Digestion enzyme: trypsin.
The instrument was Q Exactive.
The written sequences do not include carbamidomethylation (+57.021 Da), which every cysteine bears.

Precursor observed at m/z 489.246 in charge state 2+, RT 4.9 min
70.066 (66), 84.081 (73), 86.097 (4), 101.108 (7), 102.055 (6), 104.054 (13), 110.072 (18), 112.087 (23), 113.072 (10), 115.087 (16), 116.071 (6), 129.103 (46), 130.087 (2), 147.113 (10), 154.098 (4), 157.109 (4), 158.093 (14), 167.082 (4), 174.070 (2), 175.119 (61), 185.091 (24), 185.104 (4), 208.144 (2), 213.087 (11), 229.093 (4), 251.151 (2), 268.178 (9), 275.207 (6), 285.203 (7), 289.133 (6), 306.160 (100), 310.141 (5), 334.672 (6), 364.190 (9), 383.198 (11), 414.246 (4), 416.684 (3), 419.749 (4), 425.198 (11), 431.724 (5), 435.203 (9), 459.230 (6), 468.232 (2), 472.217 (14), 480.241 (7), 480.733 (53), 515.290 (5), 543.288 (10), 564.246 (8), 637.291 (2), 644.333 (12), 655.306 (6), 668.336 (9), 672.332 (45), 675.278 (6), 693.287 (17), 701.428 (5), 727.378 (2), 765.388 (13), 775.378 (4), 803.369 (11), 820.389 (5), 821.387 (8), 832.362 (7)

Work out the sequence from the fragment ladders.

The precursor's neutral mass is 976.477 Da, given m/z 489.246 and charge 2+.

y-ion series, C-terminus onward, starting at 19.018 (water plus a proton):
y1 175.119: +156.101 = R
y2 306.160: +131.041 = M
y3 435.203: +129.043 = E
y4 564.246: +129.043 = E
y5 693.287: +129.041 = E
The gap from the last y ion to the whole peptide (MH+) is 284.20, which corresponds to possibly K + R (order not shown)

b series, N-terminal end first, starting from the mass of a proton (1.007):
b2 285.203: +284.196 = possibly K + R (order not shown)
b3 414.246: +129.043 = E
b4 543.288: +129.042 = E
b5 672.332: +129.044 = E
b6 803.369: +131.037 = M
Step from the last b ion to MH+ less water: 156.11 = R

So far the sequence reads {284.196}EEEMR, with masses in place of the unread parts.

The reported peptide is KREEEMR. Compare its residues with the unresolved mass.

284.196: KR, 284.196 by calculation
The peptide's calculated mass is 976.476 Da.

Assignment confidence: 99%
Marked peaks: immonium K-NH3 (84.081); a1 (101.108); immonium E (102.055); immonium M (104.054); immonium R-NH3 (112.087); y1-H2O (157.109); y1-NH3 (158.093); y1 (175.119); b2-NH3 (268.178); b2 (285.203); y2-NH3 (289.133); y2 (306.160); b3 (414.246); y6-NH3++ (416.684); y6++ (425.198); y3 (435.203); precursor-H2O++ (480.241); precursor-NH3++ (480.733); a4 (515.290); b4 (543.288); y4 (564.246); a5 (644.333); b5-NH3 (655.306); b5 (672.332); y5-H2O (675.278); y5 (693.287); a6 (775.378); b6 (803.369); y6-NH3 (832.362)